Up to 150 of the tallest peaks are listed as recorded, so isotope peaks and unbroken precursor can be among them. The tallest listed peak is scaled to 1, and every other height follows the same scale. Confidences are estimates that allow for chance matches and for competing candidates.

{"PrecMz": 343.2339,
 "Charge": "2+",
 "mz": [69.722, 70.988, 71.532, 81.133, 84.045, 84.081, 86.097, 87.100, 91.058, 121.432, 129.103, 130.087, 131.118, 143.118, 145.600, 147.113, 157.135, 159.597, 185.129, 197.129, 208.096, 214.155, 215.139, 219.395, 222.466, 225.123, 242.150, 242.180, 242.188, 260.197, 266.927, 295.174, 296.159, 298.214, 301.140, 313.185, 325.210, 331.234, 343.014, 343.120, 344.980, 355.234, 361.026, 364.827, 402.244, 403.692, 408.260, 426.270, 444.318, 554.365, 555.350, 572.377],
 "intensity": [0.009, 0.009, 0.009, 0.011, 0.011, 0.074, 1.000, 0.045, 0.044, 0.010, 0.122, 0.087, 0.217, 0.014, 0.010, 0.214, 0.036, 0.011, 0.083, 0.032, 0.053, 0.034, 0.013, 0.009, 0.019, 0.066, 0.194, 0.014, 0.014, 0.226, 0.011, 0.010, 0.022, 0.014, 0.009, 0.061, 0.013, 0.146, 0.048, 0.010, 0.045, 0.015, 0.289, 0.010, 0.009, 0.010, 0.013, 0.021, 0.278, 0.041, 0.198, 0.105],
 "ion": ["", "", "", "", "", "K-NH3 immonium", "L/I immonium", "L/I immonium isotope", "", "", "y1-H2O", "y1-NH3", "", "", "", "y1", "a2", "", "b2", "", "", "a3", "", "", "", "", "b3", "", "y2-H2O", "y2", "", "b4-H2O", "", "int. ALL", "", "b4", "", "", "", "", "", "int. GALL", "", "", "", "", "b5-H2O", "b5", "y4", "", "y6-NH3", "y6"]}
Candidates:
1. LAGALLK	medium, 70%
2. LLAGALK	very low, 30%
The evidence is split between these peptides.
Measured neutral mass: 684.453 Da

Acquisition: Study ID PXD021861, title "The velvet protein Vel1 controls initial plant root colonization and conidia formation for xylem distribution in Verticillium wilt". Sample: Verticillium dahliae JR2. Experimental condition: strain: JR2; material: mycelium; medium: potato dextrose medium; time: 72 h growth; extract: GFP-Trap affinity pull-down. Peptides were produced with trypsin as the protease. Spectra were acquired on Q Exactive HF. Where isotope peaks gave a fragment's charge, it was converted to its singly charged m/z.